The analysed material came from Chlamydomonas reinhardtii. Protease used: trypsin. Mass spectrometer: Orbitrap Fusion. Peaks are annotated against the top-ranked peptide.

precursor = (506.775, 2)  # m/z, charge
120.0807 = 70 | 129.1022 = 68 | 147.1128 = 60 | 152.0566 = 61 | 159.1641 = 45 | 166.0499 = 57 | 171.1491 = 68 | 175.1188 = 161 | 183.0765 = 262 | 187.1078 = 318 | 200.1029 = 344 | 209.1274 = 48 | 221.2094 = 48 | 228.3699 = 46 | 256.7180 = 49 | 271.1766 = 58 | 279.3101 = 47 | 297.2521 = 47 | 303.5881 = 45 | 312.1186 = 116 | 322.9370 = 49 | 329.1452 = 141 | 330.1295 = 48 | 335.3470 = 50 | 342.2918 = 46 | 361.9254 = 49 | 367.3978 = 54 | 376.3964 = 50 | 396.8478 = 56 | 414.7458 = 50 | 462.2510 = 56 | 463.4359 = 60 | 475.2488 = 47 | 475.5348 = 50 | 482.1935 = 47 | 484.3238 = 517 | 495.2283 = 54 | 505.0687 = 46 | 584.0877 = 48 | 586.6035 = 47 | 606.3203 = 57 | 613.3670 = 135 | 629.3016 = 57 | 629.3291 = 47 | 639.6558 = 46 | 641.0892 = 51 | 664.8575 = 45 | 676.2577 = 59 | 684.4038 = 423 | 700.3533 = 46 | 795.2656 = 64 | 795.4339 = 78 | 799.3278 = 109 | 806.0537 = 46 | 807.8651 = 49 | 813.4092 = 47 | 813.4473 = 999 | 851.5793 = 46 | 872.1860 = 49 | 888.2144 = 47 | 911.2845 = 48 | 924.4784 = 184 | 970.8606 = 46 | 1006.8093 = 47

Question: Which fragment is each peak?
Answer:
y1	175.1188
y4	484.3238
y5	613.3670
y6	684.4038
y7	813.4473
b2	200.1029
b3	329.1452
y2-NH3	271.1766
y7-H2O	795.4339
y8-NH3	924.4784
y8-H2O^2+	462.2510
b2-NH3	183.0765
b3-NH3	312.1186
internal EAE	330.1295

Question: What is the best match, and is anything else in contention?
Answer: AQEAEPVLR (firm)